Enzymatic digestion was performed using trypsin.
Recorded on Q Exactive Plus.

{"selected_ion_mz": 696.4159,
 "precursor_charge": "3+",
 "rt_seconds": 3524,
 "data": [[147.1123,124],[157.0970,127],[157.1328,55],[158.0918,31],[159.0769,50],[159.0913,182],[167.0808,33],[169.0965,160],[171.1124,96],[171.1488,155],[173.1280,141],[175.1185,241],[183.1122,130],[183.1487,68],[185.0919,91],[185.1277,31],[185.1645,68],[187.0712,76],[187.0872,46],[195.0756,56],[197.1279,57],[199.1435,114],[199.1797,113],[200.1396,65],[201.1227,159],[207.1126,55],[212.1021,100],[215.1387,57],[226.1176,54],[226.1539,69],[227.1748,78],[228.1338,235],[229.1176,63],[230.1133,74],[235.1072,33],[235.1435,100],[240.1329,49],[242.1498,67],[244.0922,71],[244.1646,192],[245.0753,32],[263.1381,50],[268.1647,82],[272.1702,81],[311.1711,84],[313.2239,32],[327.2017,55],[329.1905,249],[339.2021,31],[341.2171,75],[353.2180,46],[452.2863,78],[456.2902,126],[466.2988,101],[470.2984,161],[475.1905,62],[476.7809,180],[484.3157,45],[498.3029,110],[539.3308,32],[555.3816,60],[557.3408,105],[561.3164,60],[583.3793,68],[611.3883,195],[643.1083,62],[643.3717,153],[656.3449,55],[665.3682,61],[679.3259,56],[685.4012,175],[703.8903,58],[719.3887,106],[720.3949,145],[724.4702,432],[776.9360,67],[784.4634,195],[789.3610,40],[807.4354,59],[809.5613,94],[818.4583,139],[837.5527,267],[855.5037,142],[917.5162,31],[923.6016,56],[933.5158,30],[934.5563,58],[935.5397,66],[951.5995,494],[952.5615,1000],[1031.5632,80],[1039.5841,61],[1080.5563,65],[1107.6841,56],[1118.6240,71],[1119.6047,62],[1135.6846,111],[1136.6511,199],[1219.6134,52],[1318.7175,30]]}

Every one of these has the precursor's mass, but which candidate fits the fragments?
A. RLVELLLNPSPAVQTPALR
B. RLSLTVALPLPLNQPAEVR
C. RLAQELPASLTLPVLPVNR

A
Looking at matched b and y ions, we get 16 for A, 3 for B and 2 for C.

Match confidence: firm, 99%
Fragment matches:
  952.56 y9
  951.60 b8
  724.47 b6
  837.55 b7
  175.12 y1
  228.13 internal-LN
  1136.65 y11
  611.39 b5
  784.46 y7
  476.78 y9++
  685.40 y6
  169.10 internal-PA
  201.12 internal-VE-CO
  855.50 y8
  157.10 internal-PS-CO
  456.29 y4
  199.18 internal-LL-CO
  1135.68 b10
  498.30 b4
  557.34 y5
  212.10 internal-NP
  171.11 internal-AV
  809.56 a7
  185.09 internal-PS
  268.16 internal-PAV
  227.17 internal-LL
  341.22 internal-LLN
  230.11 internal-QT
  1118.62 y11-H2O
  935.54 y9-NH3
  200.14 internal-LN-CO
  229.12 internal-VE
  1119.60 y11-NH3
  1039.58 y10
  1107.68 a10
  923.60 a8
  157.13 internal-AL-CO
  167.08 internal-PS-H2O
  539.33 y5-H2O
  158.09 y1-NH3
  185.13 internal-AL